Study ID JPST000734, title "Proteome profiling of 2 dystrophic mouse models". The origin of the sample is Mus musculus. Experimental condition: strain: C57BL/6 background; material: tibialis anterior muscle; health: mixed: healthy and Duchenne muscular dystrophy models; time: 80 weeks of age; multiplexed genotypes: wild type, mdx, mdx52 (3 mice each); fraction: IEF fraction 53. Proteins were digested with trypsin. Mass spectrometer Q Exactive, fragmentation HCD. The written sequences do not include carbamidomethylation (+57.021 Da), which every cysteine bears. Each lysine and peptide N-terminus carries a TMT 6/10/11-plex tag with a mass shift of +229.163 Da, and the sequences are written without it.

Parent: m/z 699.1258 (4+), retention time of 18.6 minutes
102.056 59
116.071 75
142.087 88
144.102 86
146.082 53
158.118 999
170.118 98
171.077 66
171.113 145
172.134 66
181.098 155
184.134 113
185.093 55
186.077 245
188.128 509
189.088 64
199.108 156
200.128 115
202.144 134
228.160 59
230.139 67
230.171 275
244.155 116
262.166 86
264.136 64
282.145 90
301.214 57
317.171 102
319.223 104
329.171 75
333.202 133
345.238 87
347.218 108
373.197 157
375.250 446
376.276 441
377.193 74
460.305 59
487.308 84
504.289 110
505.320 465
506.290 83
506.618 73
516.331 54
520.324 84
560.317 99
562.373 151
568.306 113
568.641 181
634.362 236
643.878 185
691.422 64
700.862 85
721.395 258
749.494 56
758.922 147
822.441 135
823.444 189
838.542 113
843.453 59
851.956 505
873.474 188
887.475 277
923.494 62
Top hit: RKESTPETEEGAPTTSEEK
Conf.: 0.99
Molecular formula: C109[13C]12H200N27[15N]3O44
Calculated mass: 2792.4648 Da
Error: +3.3 ppm
Backbone bonds with an ion: 11 of 18
Protein match: Small muscular protein (Smpx, Q9DC77)
Residues: 33-51
Taxon: Mus musculus
Neutral mass: 2792.474 Da
Order not fixed by the main ion series: R1-E7, T8-E9
Peaks accounted for:
- 102.056: immonium E
- 230.171: cleaved tag
- 244.155: y(2)-H2O^2+
- 376.276: y(1)
- 487.308: y(2)-H2O
- 505.320: y(2)
- 506.290: b(9)^3+
- 568.306: b(11)^3+
- 568.641: b(11)^3+ isotope
- 634.362: y(3)
- 643.878: b(7)^2+
- 721.395: y(4)
- 758.922: b(9)^2+
- 822.441: y(5)
- 823.444: b(10)^2+
- 851.956: b(11)^2+
- 887.475: b(12)^2+
- 923.494: y(6)